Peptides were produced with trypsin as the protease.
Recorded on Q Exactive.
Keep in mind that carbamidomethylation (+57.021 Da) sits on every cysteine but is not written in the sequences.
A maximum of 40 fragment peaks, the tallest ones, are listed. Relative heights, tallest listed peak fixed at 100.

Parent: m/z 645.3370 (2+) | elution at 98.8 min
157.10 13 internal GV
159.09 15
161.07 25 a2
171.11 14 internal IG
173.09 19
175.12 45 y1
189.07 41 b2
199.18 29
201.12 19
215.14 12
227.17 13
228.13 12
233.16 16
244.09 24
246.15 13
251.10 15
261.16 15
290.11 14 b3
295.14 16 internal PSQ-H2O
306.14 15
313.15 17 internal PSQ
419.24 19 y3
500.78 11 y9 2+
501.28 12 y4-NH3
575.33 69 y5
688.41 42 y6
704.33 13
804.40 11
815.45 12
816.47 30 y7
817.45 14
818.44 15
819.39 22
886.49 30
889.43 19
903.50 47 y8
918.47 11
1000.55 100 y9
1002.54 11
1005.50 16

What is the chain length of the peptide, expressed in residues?
Residues: 12.

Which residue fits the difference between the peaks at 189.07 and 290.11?
Gap: 101.04 | Match: threonine (T) | Residue mass: 101.05

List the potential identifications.
#1 GMTPSQIGVMLR, confident

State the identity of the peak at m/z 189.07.
The m/z 189.07 peak is b2, meaning the first 2 residues (GM), charge 1+.

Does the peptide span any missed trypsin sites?
No.